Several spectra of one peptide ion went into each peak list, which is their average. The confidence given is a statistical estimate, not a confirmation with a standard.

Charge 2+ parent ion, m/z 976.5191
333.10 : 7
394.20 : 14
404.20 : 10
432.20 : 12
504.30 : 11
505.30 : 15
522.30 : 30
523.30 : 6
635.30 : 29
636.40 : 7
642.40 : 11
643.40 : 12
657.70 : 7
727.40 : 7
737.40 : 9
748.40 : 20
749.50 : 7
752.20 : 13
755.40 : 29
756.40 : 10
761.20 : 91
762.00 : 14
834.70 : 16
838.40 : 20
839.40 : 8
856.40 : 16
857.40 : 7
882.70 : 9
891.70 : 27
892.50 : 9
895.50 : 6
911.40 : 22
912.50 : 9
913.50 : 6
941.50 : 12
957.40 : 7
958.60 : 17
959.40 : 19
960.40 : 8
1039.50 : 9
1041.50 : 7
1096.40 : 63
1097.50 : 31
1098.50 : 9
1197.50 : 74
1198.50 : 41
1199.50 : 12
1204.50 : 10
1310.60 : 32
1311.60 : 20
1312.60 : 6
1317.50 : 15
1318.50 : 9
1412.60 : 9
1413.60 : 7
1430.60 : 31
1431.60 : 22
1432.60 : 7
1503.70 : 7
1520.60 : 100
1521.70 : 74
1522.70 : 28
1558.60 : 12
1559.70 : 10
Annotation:
394.20,y3+ +C[Carbamidomethyl]SK
522.30,y4+ +Q
635.30,y5+ +I
748.40,y6+ +L
911.40,y7+ +Y
1039.50,y8+ +Q
1096.40,y9+ +G
1197.50,y10+ +T
1310.60,y11+ +L
1520.60,y13+ +PL
761.20,y13++
834.70,y14++ +F
891.70,y16++ +GG
432.20,b5+
642.40,b7+ +PL
755.40,b8+ +L
856.40,b9+ +T
1041.50,b11+ +GQ
1204.50,b12+ +Y
1317.50,b13+ +L
1430.60,b14+ +I
1558.60,b15+ +Q
1503.70,y13-NH3+
737.40,b8-H2O+
838.40,b9-H2O+
895.50,b10-H2O+
1412.60,b14-H2O+
404.20,a5+
727.40,a8+
523.30,y4+ M+1
636.40,y5+ M+1
749.50,y6+ M+1
756.40,b8+ M+1
839.40,b9-H2O+ M+1
857.40,b9+ M+1
912.50,y7+ M+1
1097.50,y9+ M+1
1198.50,y10+ M+1
1311.60,y11+ M+1
1318.50,b13+ M+1
1431.60,b14+ M+1
1521.70,y13+ M+1
1559.70,b15+ M+1
Putative peptide: AVGGFPLLTGQYLIQC[Carbamidomethyl]SK (prob. 99%)
Molecular formula: C89H142N22O25S
Monoisotopic mass: 1951.0237 Da
Matched intensity: 81%
Cleavages seen: 12 of 17
Order not shown by the fragments: A1-V2, P6-L7, C16-K18

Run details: Sampled organism(s): Rattus norvegicus. Fragmentation: CID. Expect fragment mass errors of up to 0.5 m/z.